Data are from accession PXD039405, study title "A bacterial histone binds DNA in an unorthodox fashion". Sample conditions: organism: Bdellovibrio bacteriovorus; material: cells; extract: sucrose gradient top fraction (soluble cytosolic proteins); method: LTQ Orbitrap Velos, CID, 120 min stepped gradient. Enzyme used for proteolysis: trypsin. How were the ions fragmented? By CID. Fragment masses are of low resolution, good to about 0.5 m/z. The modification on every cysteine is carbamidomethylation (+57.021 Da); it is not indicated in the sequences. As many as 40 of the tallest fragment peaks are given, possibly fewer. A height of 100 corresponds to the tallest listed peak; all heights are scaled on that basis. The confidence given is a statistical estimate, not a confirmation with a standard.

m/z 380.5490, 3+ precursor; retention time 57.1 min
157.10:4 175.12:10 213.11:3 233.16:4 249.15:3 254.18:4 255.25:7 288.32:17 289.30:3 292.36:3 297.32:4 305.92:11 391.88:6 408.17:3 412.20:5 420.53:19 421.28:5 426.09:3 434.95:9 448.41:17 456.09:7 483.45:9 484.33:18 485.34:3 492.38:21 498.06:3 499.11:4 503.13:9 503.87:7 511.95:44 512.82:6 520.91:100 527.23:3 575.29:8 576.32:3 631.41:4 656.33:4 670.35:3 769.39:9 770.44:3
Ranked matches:
1. VGNHTFLVPR: 99%
Modifications: none | Formula: C52H82N16O13 | Error: +0.4 ppm | Matched intensity: 58% | Cleavages seen: 8 of 9 | Species: Bdellovibrio bacteriovorus | Precursor neutral mass: 1138.625 Da | Order not fixed by the main ion series: N3-H4
Fragment matches:
175.12,y1
408.17,b4
434.95,b8++
483.45,b9++ or y8-H2O++
484.33,y4
485.34,y4 M+1
492.38,y8++
511.95,y9-H2O++
520.91,y9++
631.41,y5
656.33,b6
769.39,b7
770.44,b7 M+1